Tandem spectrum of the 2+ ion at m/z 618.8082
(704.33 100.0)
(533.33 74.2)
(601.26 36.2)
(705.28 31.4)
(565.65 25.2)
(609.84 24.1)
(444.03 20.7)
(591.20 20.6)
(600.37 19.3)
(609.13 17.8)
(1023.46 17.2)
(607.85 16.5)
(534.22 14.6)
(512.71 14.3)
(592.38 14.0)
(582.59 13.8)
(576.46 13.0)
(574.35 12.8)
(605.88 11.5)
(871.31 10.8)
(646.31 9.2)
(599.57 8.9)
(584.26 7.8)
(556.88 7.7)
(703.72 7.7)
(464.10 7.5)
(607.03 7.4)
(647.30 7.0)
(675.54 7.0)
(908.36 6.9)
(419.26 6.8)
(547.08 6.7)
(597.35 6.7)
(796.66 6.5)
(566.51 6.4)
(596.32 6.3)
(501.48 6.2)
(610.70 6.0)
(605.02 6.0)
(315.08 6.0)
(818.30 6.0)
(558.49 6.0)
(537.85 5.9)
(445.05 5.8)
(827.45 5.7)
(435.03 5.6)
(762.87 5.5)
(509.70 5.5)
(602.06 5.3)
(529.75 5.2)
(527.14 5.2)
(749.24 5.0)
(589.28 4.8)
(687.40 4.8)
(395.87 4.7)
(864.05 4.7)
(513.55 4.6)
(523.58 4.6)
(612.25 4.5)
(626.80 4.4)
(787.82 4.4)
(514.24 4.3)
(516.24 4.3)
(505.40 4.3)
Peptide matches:
1. SIQDFINSLEA [almost certain, 99%]
Mods: none | Molecular formula: C54H85N13O20 | Monoisotopic mass: 1235.6034 Da | Share of listed intensity explained: 44% | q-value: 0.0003 | Protein's organism: Ceratopteris richardii | Observed mass: 1235.602 Da
Fragment matches:
* 419.26 = y4
* 533.33 = y5
* 646.31 = y6
* 908.36 = y8
* 444.03 = b4
* 591.20 = b5
* 704.33 = b6
* 818.30 = b7
* 516.24 = y5-NH3
* 574.35 = b5-NH3
* 687.40 = b6-NH3
* 609.84 = parent-H2O²⁺
* 445.05 = b4 iso1
* 534.22 = y5 iso1
* 705.28 = b6 iso1

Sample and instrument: Source species: Ceratopteris richardii. Recorded for this sample: run type: fraction series; material: frond extract; extract: native extract, size exclusion chromatography. Digestion enzyme: trypsin. Acquisition instrument: Orbitrap Fusion. Fragment masses are of low resolution, good to about 0.5 m/z.